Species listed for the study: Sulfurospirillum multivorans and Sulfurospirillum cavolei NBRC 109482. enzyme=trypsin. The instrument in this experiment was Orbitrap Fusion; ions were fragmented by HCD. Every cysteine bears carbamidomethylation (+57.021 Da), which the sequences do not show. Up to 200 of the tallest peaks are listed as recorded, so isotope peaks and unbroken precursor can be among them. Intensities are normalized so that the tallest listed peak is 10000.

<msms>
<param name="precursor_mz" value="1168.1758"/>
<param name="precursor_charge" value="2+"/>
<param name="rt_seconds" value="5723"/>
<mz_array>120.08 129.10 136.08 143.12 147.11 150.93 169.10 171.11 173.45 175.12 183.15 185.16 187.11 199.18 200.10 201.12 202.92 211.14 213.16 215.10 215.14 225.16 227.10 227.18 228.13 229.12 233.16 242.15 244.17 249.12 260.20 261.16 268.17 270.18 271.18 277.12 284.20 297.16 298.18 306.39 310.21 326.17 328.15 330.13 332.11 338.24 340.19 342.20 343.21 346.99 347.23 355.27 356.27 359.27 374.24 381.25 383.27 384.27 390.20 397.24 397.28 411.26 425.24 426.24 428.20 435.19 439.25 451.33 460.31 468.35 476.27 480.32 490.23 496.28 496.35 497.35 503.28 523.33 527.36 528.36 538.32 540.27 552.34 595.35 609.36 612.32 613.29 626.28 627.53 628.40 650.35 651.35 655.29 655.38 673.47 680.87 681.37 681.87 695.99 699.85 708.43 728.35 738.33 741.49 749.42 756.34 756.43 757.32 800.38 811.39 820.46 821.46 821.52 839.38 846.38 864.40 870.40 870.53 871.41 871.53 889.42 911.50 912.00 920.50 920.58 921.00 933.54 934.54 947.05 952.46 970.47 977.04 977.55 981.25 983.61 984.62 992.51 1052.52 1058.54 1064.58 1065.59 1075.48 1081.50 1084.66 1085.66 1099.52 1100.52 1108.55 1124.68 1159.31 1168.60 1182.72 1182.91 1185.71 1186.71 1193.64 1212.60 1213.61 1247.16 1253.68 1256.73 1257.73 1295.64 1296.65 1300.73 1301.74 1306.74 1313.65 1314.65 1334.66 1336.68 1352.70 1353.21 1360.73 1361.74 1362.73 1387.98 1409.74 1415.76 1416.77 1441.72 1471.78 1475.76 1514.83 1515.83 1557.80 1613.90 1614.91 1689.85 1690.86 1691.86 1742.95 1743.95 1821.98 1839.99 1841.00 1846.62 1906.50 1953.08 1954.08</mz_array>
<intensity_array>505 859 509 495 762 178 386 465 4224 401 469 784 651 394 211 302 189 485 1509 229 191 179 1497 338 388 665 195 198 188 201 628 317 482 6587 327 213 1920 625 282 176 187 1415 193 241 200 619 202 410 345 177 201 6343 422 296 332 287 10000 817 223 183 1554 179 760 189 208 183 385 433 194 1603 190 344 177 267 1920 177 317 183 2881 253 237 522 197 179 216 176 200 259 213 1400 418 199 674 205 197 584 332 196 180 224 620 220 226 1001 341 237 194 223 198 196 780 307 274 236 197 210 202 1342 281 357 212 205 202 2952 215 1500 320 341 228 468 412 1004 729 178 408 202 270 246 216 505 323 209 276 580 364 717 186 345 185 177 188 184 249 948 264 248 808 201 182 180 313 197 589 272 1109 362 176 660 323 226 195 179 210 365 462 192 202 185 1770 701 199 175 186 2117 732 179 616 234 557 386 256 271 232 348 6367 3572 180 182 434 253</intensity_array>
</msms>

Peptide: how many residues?
Residue count: 22.

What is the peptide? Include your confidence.
IVGIIPEVVDDTTLELTPAVLK
ID confidence: 99%

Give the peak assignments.
- y1-H2O, 129.10
- int(GI-CO), 143.12
- y1, 147.11
- int(PA), 169.10
- int(GI), 171.11
- int(IP-CO), 183.15
- a2, 185.16
- int(VD-CO), 187.11
- int(II-CO), 199.18
- int(EV-CO), 201.12
- int(IP), 211.14
- b2, 213.16
- int(VD), 215.10
- int(TL), 215.14
- int(PE), 227.10
- int(II), 227.18
- int(EV), 229.12
- y2, 260.20
- int(PAV), 268.17
- b3, 270.18
- b3 iso1, 271.18
- int(GII), 284.20
- int(PEV), 326.17
- int(VDD), 330.13
- int(DDT), 332.11
- int(IPE), 340.19
- a4, 355.27
- a4 iso1, 356.27
- y3, 359.27
- int(GIIP), 381.25
- b4, 383.27
- b4 iso1, 384.27
- int(PEVV), 425.24
- int(PEVV) iso1, 426.24
- int(IPEV), 439.25
- a5, 468.35
- b5, 496.35
- b5 iso1, 497.35
- y5, 527.36
- y5 iso1, 528.36
- int(PEVVD), 540.27
- y6, 628.40
- int(PEVVDD), 655.29
- y7, 741.49
- b8, 821.52
- y8, 870.53
- y8 iso1, 871.53
- y17-H2O(2+), 911.50
- y17-H2O(2+) iso1, 912.00
- y17(2+), 920.50
- b9, 920.58
- y17(2+) iso1, 921.00
- y18(2+), 977.04
- y18(2+) iso1, 977.55
- y9, 983.61
- y9 iso1, 984.62
- y10, 1084.66
- y10 iso1, 1085.66
- y11, 1185.71
- y11 iso1, 1186.71
- y12, 1300.73
- y12 iso1, 1301.74
- y13, 1415.76
- y13 iso1, 1416.77
- y14, 1514.83
- y14 iso1, 1515.83
- y15, 1613.90
- y15 iso1, 1614.91
- y16, 1742.95
- y16 iso1, 1743.95
- y17-H2O, 1821.98
- y17, 1839.99
- y17 iso1, 1841.00
- y18, 1953.08
- y18 iso1, 1954.08

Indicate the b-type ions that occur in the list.
b2, b3, b4, b5, b8 and b9.

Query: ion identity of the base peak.
m/z 383.27 = b4; the first 4 residues (IVGI), charge 1+.

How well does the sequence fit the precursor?
m/z (calc) = 1168.1722; error = +3.1 ppm.

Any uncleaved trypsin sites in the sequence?
Missed sites: 0.